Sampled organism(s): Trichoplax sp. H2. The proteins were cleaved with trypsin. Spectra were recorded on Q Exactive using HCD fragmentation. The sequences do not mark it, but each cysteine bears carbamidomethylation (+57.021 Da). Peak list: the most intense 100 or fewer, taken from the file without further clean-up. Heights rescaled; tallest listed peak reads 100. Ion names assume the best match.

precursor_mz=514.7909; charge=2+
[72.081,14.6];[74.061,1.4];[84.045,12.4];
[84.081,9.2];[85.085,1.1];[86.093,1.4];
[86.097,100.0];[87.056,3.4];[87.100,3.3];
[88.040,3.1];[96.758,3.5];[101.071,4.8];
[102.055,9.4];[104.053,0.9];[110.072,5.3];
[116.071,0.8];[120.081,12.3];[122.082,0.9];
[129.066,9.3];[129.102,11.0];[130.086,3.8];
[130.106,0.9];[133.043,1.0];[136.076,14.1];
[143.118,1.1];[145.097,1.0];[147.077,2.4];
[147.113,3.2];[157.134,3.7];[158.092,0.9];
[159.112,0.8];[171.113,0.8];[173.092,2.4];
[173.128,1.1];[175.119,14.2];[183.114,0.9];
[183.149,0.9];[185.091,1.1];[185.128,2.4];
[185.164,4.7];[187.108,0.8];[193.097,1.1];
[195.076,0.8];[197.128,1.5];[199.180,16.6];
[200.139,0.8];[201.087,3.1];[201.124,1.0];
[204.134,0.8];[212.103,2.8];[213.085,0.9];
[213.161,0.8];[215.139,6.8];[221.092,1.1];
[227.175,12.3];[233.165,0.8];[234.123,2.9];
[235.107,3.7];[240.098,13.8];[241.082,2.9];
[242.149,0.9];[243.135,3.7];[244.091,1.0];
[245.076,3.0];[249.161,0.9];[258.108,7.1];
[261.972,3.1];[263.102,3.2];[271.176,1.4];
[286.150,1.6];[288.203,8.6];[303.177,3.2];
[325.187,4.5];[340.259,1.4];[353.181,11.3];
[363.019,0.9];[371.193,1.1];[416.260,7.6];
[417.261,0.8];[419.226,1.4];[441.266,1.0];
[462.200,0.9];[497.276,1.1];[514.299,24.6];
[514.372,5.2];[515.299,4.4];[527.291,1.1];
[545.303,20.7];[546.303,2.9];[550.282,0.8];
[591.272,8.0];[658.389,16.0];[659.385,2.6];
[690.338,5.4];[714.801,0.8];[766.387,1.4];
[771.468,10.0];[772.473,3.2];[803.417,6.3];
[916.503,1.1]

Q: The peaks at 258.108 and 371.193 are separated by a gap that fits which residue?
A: The gap is 113.085, which matches leucine or isoleucine (L/I), residue mass 113.084.

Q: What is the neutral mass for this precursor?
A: First m/z − 1.00728, then × 2: 1027.567 Da.

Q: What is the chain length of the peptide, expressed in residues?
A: Length: 8 residues.

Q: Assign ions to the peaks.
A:
mz,ion
84.05,imm(E-H2O)
86.10,imm(L/I)
87.10,imm(L/I) M+1
101.07,imm(Q)
102.06,a1
158.09,y1-NH3
175.12,y1
199.18,internal-LI-CO
215.14,internal-IE-CO
227.18,internal-LI
240.10,b2-H2O
241.08,b2-NH3
242.15,internal-QL
243.14,internal-IE
258.11,b2
286.15,y2-NH3
303.18,y2
353.18,b3-H2O
371.19,b3
416.26,y3
417.26,y3 M+1
441.27,y7-H2O++
527.29,y4-H2O
545.30,y4
546.30,y4 M+1
658.39,y5
771.47,y6
772.47,y6 M+1

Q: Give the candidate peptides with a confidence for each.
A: EQLIELQR
Chance of being right: 0.99